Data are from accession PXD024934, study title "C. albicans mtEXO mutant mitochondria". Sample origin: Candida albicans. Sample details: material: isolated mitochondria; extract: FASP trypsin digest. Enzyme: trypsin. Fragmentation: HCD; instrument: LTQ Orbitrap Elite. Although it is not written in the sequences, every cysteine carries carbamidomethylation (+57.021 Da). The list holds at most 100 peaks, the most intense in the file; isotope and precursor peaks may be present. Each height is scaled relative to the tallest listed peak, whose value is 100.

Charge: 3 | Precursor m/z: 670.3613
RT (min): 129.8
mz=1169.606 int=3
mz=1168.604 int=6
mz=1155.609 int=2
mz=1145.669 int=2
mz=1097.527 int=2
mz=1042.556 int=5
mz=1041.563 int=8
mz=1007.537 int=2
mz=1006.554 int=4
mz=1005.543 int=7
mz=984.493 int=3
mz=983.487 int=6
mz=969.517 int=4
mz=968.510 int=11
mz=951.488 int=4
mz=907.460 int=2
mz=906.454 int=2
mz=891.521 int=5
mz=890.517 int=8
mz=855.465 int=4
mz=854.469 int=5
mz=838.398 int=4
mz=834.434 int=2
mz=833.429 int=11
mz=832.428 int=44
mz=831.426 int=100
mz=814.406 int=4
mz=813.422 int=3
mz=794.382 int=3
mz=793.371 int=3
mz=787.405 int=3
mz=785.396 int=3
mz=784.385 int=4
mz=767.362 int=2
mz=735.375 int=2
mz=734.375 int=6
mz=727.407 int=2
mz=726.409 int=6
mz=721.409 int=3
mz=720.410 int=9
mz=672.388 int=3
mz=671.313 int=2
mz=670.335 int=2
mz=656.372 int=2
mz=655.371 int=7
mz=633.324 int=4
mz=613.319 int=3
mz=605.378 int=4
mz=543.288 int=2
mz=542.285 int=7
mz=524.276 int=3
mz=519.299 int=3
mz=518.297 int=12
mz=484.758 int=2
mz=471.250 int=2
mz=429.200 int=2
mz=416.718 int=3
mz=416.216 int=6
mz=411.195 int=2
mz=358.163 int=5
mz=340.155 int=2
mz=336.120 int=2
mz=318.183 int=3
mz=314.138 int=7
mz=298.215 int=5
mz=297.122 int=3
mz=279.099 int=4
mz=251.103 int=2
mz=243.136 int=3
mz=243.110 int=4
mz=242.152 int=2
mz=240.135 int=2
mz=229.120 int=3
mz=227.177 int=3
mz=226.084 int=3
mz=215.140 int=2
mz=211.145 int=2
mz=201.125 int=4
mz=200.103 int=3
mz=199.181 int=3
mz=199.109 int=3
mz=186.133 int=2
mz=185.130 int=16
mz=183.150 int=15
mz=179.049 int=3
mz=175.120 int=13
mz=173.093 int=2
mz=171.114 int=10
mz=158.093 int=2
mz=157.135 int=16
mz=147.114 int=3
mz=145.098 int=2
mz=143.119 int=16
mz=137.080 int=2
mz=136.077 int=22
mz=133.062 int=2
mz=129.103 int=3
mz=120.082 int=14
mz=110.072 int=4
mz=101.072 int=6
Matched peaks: y1 at 175.12, y4 at 518.30, y5 at 633.32, y6 at 734.38, y7 at 831.43, y7++ at 416.22, y9 at 1041.56, y10 at 1155.61, b2 at 185.13, b3 at 298.22, b5 at 542.29, b6 at 655.37, b7 at 726.41, b8 at 854.47, b9 at 968.51, y1-NH3 at 158.09, y7-H2O at 813.42, y7-NH3 at 814.41, b5-H2O at 524.28, b9-NH3 at 951.49, a2 at 157.14, int(PT-CO) at 171.11, int(PI-CO) at 183.15, int(PT) at 199.11, int(LL-CO) at 199.18, int(AQ) at 200.10, int(DL-CO) at 201.13, int(PI) at 211.15, int(LT) at 215.14, int(LL) at 227.18, int(DL) at 229.12, int(QN) at 243.11, int(LE) at 243.14, int(PTD) at 314.14, int(LED-H2O) at 340.16, int(LED) at 358.16, int(EDLA) at 429.20, int(LLED) at 471.25, imm. Q at 101.07, b2 isotope at 186.13, y7++ isotope at 416.72, y4 isotope at 519.30, b5 isotope at 543.29, b6 isotope at 656.37, b7 isotope at 727.41, y6 isotope at 735.38, y7 isotope at 832.43, y7 2nd isotope at 833.43, y7 3rd isotope at 834.43, b8 isotope at 855.47, b9 isotope at 969.52
Leading candidate: ALLEDLAQNPIPTDLTER (0.99)
Modified residues: none; Monoisotopic mass: 2008.0477 Da; Bond coverage: 12 of 17; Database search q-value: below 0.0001; Organism: Candida albicans; Observed mass: 2008.062 Da; Order taken from the database: A1-L2, E4-D5, P10-I11, L15-E17